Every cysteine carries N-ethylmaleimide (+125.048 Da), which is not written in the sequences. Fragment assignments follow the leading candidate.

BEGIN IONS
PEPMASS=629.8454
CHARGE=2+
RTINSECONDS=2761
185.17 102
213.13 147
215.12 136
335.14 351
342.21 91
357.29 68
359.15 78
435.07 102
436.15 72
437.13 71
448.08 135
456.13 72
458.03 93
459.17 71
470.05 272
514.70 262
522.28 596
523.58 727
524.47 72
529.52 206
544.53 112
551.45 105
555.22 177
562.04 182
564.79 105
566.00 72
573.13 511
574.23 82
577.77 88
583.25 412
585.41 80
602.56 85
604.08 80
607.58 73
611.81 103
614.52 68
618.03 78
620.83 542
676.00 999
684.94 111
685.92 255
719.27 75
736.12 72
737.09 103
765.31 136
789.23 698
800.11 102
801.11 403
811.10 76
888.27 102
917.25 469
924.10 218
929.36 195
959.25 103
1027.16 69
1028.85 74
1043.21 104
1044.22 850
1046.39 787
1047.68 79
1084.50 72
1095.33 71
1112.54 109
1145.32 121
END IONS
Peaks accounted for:
335.14: y3
448.08: y4
562.04: y5
676.00: y6
789.23: y7
917.25: y8
1046.39: y9
523.58: y9^2
1145.32: y10
573.13: y10^2
213.13: b2
342.21: b3
470.05: b4
583.25: b5
811.10: b7
1112.54: b10
1095.33: b10-17
185.17: a2
1084.50: a10
620.83: prec-18^2
Putative peptide: LVEQINNLGMK
ID confidence: 0.99
Chemical formula: C54H95N15O17S
Calculated monoisotopic mass: 1257.6751 Da
Mass error: +0.9 ppm
Explained intensity: 52%
Backbone bonds with an ion: 9 of 10
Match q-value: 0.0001
Order not shown by the fragments: G9-M10

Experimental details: The digest was prepared with trypsin. The spectra come from Orbitrap Fusion Lumos, and fragmentation was by CID. Low-resolution MS/MS; allow 0.5 m/z on fragment masses.